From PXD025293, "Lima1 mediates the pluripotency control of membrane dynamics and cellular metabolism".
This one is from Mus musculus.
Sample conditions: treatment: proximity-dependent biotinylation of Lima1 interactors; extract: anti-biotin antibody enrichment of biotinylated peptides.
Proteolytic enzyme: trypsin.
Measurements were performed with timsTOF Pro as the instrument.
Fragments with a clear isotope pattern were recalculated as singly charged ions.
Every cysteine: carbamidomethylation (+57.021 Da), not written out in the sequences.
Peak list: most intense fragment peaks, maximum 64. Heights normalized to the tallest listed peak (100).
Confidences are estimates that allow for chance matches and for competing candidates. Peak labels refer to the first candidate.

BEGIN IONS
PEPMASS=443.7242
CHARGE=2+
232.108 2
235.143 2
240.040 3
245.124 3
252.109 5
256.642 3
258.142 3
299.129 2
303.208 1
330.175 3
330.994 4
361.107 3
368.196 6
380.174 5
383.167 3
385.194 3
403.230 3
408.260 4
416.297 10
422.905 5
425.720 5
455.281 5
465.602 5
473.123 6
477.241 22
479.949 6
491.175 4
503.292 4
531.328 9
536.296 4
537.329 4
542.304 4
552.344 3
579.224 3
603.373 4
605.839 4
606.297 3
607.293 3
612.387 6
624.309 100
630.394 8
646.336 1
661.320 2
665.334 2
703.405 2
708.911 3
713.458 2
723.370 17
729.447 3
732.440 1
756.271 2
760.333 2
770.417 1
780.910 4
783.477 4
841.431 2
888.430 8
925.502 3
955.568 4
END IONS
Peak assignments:
235.143	a(2)
245.124	b(2)-H2O
477.241	b(4)
606.297	b(5)-H2O
624.309	b(5)
723.370	y(6)
Peptide call: YVVDFLM
Conf.: 0.70
Neutral mass: 885.434 Da